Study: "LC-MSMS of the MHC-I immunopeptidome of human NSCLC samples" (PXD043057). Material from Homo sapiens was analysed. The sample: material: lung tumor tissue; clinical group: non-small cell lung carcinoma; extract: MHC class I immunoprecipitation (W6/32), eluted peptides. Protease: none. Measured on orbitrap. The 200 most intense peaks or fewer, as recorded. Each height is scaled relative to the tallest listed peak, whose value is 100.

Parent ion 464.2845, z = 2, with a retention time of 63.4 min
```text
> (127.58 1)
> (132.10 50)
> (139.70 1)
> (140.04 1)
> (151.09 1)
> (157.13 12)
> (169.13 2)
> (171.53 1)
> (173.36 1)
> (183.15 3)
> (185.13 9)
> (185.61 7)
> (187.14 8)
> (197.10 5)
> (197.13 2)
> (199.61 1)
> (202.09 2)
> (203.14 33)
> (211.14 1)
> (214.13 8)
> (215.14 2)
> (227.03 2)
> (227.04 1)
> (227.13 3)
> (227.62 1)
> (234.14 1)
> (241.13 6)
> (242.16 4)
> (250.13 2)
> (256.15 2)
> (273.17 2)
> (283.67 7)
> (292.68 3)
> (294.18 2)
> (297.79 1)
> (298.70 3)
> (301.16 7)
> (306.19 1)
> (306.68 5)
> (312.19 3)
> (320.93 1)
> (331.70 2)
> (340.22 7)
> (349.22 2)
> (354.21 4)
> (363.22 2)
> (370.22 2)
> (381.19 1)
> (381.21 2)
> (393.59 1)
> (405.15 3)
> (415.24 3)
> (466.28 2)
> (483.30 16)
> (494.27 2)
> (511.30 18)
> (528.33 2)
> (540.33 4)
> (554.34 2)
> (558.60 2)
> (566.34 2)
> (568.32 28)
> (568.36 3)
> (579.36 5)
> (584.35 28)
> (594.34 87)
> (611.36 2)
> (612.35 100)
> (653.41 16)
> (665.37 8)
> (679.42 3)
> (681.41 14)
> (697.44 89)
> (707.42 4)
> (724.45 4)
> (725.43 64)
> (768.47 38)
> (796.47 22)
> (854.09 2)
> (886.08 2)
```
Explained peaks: y(1) +L (132.10), y(2) +A (203.14), b(2) +GR (214.13), b(3) +S (301.16), b(4)^2 +P (199.61), b(5) +L (511.30), b(5)^2 (256.15), b(6) +T (612.35), b(6)^2 (306.68), b(7) +L (725.43), b(7)^2 (363.22), b(8) +A (796.47), y(2)-H2O (185.13), b(2)-NH3 (197.10), b(4)-NH3 (381.19), b(5)-NH3 (494.27), b(6)-H2O (594.34), b(7)-H2O (707.42), b(7)-H2O^2 (354.21), a(3) (273.17), a(5) (483.30), a(6) (584.35), a(7) (697.44), a(8) (768.47), internal-PL-CO (183.15), internal-LT-CO (187.14), internal-LT-H2O (197.13), internal-PL (211.14), internal-LT (215.14), internal-PLT-H2O (294.18), internal-PLT (312.19)
Proposed sequence: GRSPLTLAL [very high]
Modified residues: none
Monoisotopic mass: 926.5549 Da
Mass error: -0.5 ppm
Share of listed intensity explained: 76%
Cleavages seen: 7 of 8
Species: Homo sapiens